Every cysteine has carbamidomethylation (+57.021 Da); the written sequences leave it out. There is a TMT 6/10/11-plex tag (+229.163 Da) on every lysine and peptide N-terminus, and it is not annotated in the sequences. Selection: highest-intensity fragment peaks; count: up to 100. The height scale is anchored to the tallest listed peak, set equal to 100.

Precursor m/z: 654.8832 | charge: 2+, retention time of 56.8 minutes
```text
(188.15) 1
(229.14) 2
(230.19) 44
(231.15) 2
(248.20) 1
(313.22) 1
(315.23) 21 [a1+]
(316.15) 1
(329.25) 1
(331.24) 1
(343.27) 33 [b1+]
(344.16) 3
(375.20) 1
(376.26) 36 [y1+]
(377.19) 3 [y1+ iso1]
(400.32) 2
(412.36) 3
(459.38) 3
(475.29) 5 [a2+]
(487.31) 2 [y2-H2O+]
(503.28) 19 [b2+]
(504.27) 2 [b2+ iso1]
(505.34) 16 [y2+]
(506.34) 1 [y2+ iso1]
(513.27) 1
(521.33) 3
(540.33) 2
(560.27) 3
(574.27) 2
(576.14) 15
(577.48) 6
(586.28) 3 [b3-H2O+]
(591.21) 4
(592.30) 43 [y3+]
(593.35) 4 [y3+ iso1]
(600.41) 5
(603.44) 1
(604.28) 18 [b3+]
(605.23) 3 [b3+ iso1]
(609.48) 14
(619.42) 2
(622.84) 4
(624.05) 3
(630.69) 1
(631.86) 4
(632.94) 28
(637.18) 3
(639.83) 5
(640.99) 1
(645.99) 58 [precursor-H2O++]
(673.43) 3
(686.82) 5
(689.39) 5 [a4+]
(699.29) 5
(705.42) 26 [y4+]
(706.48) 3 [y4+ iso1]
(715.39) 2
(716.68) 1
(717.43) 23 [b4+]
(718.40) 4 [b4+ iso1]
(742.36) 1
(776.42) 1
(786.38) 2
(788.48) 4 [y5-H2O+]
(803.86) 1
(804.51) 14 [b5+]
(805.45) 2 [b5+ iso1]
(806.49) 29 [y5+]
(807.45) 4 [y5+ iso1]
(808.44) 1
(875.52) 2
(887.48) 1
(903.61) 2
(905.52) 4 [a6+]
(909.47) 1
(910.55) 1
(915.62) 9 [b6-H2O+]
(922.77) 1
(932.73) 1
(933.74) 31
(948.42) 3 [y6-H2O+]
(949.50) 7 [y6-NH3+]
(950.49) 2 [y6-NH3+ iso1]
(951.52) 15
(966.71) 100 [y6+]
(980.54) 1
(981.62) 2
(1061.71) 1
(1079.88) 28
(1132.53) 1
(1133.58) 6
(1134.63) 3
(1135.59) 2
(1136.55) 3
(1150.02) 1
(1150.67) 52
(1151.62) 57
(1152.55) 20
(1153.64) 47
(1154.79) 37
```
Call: ICTLSEK
P(correct): 99%
Mods: only the fixed ones
Elemental formula: C51[13C]8H103N11[15N]2O17S
Error: -0.5 ppm
Share of listed intensity explained: 50%
Cleavages seen: 6 of 6
Source protein: Albumin (ALB, P02768)
Position in protein: 537-543
Observed mass: 1307.752 Da
Order not fixed by the main ion series: none

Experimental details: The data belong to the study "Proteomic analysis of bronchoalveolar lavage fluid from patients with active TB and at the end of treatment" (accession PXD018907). Species: Homo sapiens. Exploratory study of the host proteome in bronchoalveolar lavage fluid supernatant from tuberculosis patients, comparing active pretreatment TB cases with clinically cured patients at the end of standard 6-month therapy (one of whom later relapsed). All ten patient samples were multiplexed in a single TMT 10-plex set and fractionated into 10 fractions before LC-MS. Recorded for this sample: material: bronchoalveolar lavage fluid supernatant; mixed groups: active TB pretreatment and end of treatment in one TMT set; extract: albumin and IgG depleted, C18 StageTip fractionated peptides; fraction: fraction 5. The proteins were cleaved with trypsin. Peptides were fragmented with CID and the spectra were recorded on Orbitrap Fusion Lumos. Expect fragment mass errors of up to 0.5 m/z.